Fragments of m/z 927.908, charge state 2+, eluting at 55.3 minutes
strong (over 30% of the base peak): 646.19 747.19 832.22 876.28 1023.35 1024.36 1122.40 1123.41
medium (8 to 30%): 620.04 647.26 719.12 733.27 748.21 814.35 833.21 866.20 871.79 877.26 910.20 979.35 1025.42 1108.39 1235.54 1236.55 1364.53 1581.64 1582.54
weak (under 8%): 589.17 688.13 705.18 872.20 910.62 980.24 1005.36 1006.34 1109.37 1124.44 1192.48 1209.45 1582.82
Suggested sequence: IC(+57.02)GC(+57.02)EIVFETGNNADR
How sure: very strong
Modifications: carbamidomethylation on C2 and carbamidomethylation on C4
Formula: C75H119N23O28S2
Calculated mass: 1853.8036 Da
Intensity explained: 90%
Bond coverage: 10 of 15
Measured neutral mass: 1853.801 Da
Stretches of unproven order: G3-C4, N12-R16
Fragment assignments: 589.17: y5; 620.04: b5; 646.19: y6; 647.26: y6 isotope; 705.18: a6; 733.27: b6; 747.19: y7; 748.21: y7 isotope; 814.35: b7-H2O; 832.22: b7; 833.21: b7 isotope; 871.79: y15 2+; 876.28: y8; 877.26: y8 isotope; 979.35: b8; 980.24: b8 isotope; 1005.36: y9-H2O; 1006.34: y9-NH3; 1023.35: y9; 1024.36: y9 isotope; 1108.39: b9; 1109.37: b9 isotope; 1122.40: y10; 1123.41: y10 isotope; 1192.48: b10-NH3; 1209.45: b10; 1235.54: y11; 1236.55: y11 isotope; 1364.53: y12; 1581.64: y14; 1582.54: y14 isotope

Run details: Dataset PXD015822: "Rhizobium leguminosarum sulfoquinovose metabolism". The sample was taken from Rhizobium cf. leguminosarum. Sample conditions: material: whole cell lysate; treatment: sulfoquinovose. Proteins were cut into peptides with trypsin. Instrument: LTQ Orbitrap Elite (fragmentation by CID). The fragment scans are low resolution (about ±0.5 m/z).